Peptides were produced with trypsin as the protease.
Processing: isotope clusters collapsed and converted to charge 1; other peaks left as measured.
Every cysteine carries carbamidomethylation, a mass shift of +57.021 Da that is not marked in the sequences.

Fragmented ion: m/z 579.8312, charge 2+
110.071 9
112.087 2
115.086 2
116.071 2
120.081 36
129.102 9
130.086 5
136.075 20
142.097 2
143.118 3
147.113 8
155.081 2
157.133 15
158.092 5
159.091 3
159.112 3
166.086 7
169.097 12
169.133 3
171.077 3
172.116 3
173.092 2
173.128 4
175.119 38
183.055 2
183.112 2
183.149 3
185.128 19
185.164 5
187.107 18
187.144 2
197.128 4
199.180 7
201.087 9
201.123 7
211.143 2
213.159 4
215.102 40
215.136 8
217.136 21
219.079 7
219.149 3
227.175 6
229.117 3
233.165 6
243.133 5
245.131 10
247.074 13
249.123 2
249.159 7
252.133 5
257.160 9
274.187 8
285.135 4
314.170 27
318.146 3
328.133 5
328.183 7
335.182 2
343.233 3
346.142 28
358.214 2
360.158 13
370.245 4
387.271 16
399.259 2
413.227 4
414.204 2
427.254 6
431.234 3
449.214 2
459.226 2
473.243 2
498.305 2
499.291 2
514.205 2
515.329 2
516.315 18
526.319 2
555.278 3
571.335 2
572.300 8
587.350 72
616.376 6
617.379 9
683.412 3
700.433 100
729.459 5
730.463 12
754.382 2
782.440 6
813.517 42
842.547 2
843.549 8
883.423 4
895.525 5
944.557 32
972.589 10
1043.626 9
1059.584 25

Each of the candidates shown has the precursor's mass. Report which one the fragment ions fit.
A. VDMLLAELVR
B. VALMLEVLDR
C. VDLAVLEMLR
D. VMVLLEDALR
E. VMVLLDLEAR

Answer: A

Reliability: secure, 99%
Fragment ions: y1 (175.119); y2 (274.187); y3 (387.271); y4 (516.315); y5 (587.350); y6 (700.433); y7 (813.517); y8 (944.557); y9 (1059.584); b2 (215.102); b3 (346.142); b4 (459.226); y1-NH3 (158.092); y2-NH3 (257.160); y3-NH3 (370.245); y4-H2O (498.305); y4-NH3 (499.291); y6-NH3 (683.412); b3-H2O (328.133); b7-H2O (754.382); a2 (187.107); a3 (318.146); a4 (431.234); internal-LA-CO (157.133); internal-AE-CO (173.092); internal-LA (185.128); internal-LV-CO (185.164); internal-LL-CO (199.180); internal-AE (201.087); internal-LV (213.159); internal-ML-CO (217.136); internal-DM-CO (219.079); internal-LL (227.175); internal-EL (243.133); internal-ML (245.131); internal-DM (247.074); internal-LAE (314.170); internal-MLL (358.214); internal-DML (360.158); internal-LLAE (427.254); internal-DMLL (473.243); imm. R-NH3 (112.087)